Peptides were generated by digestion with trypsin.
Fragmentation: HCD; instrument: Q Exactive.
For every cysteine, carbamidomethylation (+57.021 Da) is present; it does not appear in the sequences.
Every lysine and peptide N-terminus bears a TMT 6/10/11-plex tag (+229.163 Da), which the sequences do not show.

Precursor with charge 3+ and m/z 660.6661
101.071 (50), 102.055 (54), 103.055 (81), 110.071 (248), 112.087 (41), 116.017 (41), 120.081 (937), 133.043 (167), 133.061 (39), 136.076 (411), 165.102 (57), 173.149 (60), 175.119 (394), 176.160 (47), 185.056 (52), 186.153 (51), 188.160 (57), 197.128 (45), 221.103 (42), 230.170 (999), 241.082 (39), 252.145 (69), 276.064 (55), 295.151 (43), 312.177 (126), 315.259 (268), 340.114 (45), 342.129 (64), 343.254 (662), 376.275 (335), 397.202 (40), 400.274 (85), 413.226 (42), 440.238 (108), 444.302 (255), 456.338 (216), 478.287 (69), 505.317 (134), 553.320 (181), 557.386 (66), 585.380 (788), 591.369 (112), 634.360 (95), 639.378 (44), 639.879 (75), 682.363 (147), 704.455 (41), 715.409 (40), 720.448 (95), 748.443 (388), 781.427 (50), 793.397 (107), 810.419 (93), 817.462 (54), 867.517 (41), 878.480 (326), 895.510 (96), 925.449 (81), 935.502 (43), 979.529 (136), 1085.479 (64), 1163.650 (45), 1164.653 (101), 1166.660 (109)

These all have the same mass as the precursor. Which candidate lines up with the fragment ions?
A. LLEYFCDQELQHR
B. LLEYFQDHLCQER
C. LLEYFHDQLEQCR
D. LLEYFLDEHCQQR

Candidate A.

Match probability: 0.99
Ion assignments: [(101.071, "imm(Q)"), (102.055, "imm(E)"), (110.071, "imm(H)"), (112.087, "imm(R-NH3)"), (120.081, "imm(F)"), (133.043, "imm(C(cam))"), (136.076, "imm(Y)"), (175.119, "y1"), (230.170, "tag ion"), (276.064, "internal CD"), (295.151, "y2-NH3"), (312.177, "y2"), (315.259, "a1"), (343.254, "b1"), (397.202, "y6-NH3²⁺"), (440.238, "y3"), (456.338, "b2"), (553.320, "y4"), (557.386, "a3"), (585.380, "b3"), (682.363, "y5"), (720.448, "a4"), (748.443, "b4"), (793.397, "y6-NH3"), (810.419, "y6"), (867.517, "a5"), (895.510, "b5"), (925.449, "y7"), (1085.479, "y8")]